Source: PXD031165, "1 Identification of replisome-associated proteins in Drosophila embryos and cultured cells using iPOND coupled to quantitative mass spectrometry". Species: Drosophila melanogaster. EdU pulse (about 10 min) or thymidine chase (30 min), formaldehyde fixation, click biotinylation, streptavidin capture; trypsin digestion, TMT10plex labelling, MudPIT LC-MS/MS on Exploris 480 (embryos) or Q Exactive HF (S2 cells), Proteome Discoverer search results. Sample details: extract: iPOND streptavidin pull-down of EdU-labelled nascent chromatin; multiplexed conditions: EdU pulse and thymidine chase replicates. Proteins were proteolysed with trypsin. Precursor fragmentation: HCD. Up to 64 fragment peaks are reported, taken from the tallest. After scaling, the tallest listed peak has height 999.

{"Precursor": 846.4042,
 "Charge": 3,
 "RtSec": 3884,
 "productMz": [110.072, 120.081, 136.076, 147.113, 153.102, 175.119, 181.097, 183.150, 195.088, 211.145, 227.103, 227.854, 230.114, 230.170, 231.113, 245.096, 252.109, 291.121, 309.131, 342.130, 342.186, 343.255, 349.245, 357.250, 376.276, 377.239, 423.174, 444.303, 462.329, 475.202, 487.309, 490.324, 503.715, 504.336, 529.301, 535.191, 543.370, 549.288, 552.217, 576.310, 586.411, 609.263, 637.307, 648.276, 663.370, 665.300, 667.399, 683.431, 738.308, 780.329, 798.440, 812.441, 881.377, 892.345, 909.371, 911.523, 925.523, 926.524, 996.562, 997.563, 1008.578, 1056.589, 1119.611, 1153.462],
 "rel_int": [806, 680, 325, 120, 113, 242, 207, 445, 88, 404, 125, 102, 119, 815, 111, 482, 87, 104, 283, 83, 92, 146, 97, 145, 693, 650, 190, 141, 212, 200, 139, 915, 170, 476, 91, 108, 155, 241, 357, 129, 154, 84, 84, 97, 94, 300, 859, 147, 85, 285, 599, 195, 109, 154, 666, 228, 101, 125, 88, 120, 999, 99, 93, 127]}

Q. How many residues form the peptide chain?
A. The peptide has 19 residues.

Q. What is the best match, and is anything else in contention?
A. NGHNEIDEPM(ox)FTQPLMYQK(tmt) (0.98)

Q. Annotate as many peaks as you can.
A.
110.072 → immonium H
120.081 → immonium F
136.076 → immonium Y
183.150 → int(PL-CO)
195.088 → int(GH)
211.145 → int(PL)
227.103 → int(EP)
230.114 → int(TQ)
230.170 → intact tag
245.096 → int(PM(ox))
252.109 → int(HN)
291.121 → b3-H2O
309.131 → b3
342.130 → int(DEP)
342.186 → int(PLM)
376.276 → y1
423.174 → b4
487.309 → y2-NH3
503.715 → b9++
504.336 → y2
535.191 → b5-NH3
552.217 → b5
637.307 → a6
648.276 → b6-NH3
665.300 → b6
667.399 → y3
780.329 → b7
798.440 → y4
881.377 → a8
892.345 → b8-NH3
909.371 → b8
911.523 → y5
1008.578 → y6
1119.611 → y7-NH3
1153.462 → b10

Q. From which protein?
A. 2-oxoglutarate dehydrogenase, mitochondrial (Ogdh1, A8JNU6), residues 505 to 523.

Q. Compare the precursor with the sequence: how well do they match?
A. That is an error of -0.9 ppm, since the calculated m/z is 846.4049.

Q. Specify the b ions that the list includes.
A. b3, b4, b5, b6, b7, b8, b9 and b10.

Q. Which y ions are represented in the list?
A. y1, y2, y3, y4, y5 and y6.